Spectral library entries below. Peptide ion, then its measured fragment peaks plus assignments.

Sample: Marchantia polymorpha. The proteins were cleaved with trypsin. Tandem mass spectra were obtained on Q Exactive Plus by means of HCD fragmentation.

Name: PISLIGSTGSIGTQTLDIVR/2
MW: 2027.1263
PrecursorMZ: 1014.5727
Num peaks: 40
101.071 7 imm(Q)
102.055 7
110.072 6
120.081 19
129.102 15
130.086 7
136.075 10
147.112 11
159.091 7
175.118 19 y1
183.148 28 a2
201.122 7 int IS
211.143 26 b2
280.164 10 b3-H2O
298.175 38 b3
383.264 12 a4
387.269 13 y3
393.248 32 b4-H2O
411.258 61 b4
496.345 10 a5
502.297 7 y4
522.270 6
524.343 22 b5
621.331 9
649.333 10
809.446 6 y16^2
1002.556 45 y9
1005.558 17 precursor-H2O^2
1115.627 11 y10
1202.683 19 y11
1259.689 34 y12
1301.639 6
1360.735 22 y13
1447.762 20 y14
1448.738 6
1486.744 7
1504.792 100 y15
1617.874 32 y16
1730.937 8 y17
1817.950 14
How sure: 99%